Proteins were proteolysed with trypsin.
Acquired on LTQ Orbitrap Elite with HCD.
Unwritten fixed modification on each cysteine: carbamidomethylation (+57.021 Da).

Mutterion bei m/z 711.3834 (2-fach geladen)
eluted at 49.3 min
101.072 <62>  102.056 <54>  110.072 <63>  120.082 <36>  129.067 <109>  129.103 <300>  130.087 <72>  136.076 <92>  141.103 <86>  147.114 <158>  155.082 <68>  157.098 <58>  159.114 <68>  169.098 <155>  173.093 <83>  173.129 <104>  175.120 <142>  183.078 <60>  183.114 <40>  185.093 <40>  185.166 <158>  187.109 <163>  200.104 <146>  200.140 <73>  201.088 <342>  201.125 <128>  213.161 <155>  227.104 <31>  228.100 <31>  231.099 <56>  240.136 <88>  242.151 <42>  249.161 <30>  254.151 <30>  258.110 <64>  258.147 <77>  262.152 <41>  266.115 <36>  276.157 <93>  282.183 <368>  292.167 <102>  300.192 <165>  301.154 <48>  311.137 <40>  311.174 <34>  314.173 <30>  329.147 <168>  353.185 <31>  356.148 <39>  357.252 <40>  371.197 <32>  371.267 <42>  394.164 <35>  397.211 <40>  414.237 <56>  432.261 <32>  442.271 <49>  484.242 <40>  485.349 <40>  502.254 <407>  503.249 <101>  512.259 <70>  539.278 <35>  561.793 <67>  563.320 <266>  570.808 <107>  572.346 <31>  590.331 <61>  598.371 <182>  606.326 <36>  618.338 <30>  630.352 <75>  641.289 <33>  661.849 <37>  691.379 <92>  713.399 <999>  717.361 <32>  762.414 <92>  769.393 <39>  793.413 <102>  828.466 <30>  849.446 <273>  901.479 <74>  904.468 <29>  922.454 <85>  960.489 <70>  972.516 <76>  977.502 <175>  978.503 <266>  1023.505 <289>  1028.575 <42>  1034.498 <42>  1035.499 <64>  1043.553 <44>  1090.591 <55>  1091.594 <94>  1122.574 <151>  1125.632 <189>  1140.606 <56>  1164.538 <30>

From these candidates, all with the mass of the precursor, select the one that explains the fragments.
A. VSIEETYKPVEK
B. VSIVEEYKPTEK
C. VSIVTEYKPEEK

C; VSIVTEYKPEEK. Match counts for b and y ions: 8 for A, 10 for B and 15 for C.

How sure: very strong
Peak labels:
102.056  immonium E
129.103  y1-H2O
130.087  y1-NH3
136.076  immonium Y
147.114  y1
159.114  a2
169.098  b2-H2O
187.109  b2
258.147  y2-H2O
276.157  y2
282.183  b3-H2O
300.192  b3
356.148  int. PEE
394.164  int. TEY
397.211  y6++
484.242  y4-H2O
502.254  y4
503.249  y8-H2O++
512.259  y8++
561.793  y9++
618.338  y10++
630.352  y5
661.849  y11++
793.413  y6
922.454  y7
1023.505  y8
1122.574  y9
Further peaks fit a co-eluting peptide: AGAELQSATSAAVSR, charge 2, m/z 709.87; its peaks: b2 129.067, y1 175.120, b3 200.104, y2 262.152, b4 329.147, y4 432.261, y6 590.331, y7 691.379, y8 762.414, y9 849.446, y10 977.502, y11 1090.591